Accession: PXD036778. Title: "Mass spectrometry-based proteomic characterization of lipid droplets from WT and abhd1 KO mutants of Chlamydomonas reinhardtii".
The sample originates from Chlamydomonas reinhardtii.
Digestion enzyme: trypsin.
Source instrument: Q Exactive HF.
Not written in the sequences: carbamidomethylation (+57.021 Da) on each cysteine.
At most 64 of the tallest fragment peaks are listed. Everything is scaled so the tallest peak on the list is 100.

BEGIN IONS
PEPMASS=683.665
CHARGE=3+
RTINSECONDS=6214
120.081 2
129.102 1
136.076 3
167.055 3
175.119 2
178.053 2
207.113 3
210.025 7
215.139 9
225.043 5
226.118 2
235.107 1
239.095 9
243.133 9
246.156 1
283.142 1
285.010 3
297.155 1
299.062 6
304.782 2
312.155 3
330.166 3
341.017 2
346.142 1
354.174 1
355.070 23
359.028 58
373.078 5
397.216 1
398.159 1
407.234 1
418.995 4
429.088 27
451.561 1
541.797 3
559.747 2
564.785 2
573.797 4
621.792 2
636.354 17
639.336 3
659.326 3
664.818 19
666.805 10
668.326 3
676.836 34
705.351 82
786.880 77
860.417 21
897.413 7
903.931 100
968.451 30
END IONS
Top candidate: LESFYGPQAAAYDAFRSR, probability 90%
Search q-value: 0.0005
Taxon: Chlamydomonas reinhardtii
Residues whose order the peaks leave open: P7-D13, A14-S17
Peak annotations: 120.081 -> immonium F; 136.076 -> immonium Y; 175.119 -> y1; 207.113 -> SF-CO internal; 215.139 -> a2; 226.118 -> PQ internal; 235.107 -> SF internal; 243.133 -> b2; 283.142 -> GPQ internal; 297.155 -> PQA internal; 312.155 -> b3-H2O; 330.166 -> b3; 354.174 -> GPQA internal; 636.354 -> y5; 668.326 -> y12-NH3 2+; 676.836 -> y12 2+; 705.351 -> y13 2+; 786.880 -> y14 2+; 860.417 -> y15 2+; 897.413 -> y7-NH3; 903.931 -> y16 2+; 968.451 -> y17 2+